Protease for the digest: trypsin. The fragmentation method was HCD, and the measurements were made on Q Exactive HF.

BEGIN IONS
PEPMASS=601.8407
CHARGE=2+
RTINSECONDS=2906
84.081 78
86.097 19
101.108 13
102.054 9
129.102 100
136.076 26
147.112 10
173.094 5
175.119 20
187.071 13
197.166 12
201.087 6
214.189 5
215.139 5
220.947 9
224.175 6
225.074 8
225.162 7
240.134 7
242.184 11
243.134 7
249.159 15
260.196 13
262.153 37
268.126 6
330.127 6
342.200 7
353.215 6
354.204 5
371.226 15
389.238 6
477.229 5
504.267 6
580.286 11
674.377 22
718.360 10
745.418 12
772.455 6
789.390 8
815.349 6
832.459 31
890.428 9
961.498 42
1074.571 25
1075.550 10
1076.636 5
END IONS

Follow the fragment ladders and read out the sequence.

The precursor has m/z 601.8407 and charge 2+, which gives a neutral mass of 1201.667 Da.

y ions: C-terminus first, starting mass water plus a proton (19.018):
y1 175.119: +156.101 = R
y2 262.153: +87.034 = S
y? 674.377: +412.224 = an open gap
y? 745.418: +71.041 = A
y? 832.459: +87.041 = S
y? 961.498: +129.039 = E
y? 1074.571: +113.073 = L/I
Going from the last y ion to the whole peptide (MH+): 128.10 = K

Here is the b series, read from the N-terminus and starting from a proton (1.007):
b2 242.184: +241.177 = a gap (could be K + L/I, in either order)
b3 371.226: +129.042 = E

What the steps support is KLESA{412.224}SR; they leave the rest open. L stands for leucine or isoleucine, which have the same mass.

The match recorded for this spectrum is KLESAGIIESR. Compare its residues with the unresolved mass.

The gap of 412.224 is GIIE, calculated 412.232.
Its calculated mass is 1201.667 Da, and the precursor gives 1201.667.

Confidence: 99%
Matched peaks: 84.081 (immonium K-NH3); 86.097 (immonium L/I); 101.108 (a1); 102.054 (immonium E); 175.119 (y1); 214.189 (a2); 224.175 (b2-H2O); 225.162 (b2-NH3); 242.184 (b2); 262.153 (y2); 353.215 (b3-H2O); 354.204 (b3-NH3); 371.226 (b3); 674.377 (y6); 745.418 (y7); 832.459 (y8); 961.498 (y9); 1074.571 (y10)